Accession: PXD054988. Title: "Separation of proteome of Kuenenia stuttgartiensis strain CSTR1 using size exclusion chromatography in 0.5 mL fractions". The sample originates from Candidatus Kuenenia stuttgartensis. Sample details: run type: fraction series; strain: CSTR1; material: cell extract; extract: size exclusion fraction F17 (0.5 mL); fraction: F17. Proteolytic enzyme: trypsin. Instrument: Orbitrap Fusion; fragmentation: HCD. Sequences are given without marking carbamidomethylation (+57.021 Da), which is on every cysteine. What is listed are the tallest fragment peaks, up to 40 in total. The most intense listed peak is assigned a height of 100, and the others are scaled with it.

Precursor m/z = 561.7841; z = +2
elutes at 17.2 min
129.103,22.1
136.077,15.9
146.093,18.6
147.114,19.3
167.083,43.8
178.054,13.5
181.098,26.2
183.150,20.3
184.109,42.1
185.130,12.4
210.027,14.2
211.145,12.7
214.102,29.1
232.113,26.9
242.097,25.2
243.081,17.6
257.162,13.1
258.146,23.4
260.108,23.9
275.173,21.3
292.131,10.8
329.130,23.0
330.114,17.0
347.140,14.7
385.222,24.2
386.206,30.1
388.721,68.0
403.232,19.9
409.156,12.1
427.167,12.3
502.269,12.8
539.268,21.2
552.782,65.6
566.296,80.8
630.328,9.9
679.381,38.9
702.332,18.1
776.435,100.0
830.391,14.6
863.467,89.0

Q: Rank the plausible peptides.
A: {"QMSPLYQQK": "almost certain"}

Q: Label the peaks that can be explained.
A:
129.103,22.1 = y(1)-H2O+
136.077,15.9 = imm(Y)
146.093,18.6 = ?
147.114,19.3 = y(1)+
167.083,43.8 = ?
178.054,13.5 = ?
181.098,26.2 = ?
183.150,20.3 = PL-CO internal
184.109,42.1 = ?
185.130,12.4 = ?
210.027,14.2 = ?
211.145,12.7 = PL internal
214.102,29.1 = ?
232.113,26.9 = a(2)+
242.097,25.2 = b(2)-H2O+
243.081,17.6 = b(2)-NH3+
257.162,13.1 = y(2)-H2O+
258.146,23.4 = y(2)-NH3+
260.108,23.9 = b(2)+
275.173,21.3 = y(2)+
292.131,10.8 = YQ internal
329.130,23.0 = b(3)-H2O+
330.114,17.0 = b(3)-NH3+
347.140,14.7 = b(3)+
385.222,24.2 = y(3)-H2O+
386.206,30.1 = y(3)-NH3+
388.721,68.0 = y(6)++
403.232,19.9 = y(3)+
409.156,12.1 = ?
427.167,12.3 = b(4)-NH3+
502.269,12.8 = PLYQ internal
539.268,21.2 = b(5)-H2O+
552.782,65.6 = parent-H2O++
566.296,80.8 = y(4)+
630.328,9.9 = PLYQQ internal
679.381,38.9 = y(5)+
702.332,18.1 = b(6)-H2O+
776.435,100.0 = y(6)+
830.391,14.6 = b(7)-H2O+
863.467,89.0 = y(7)+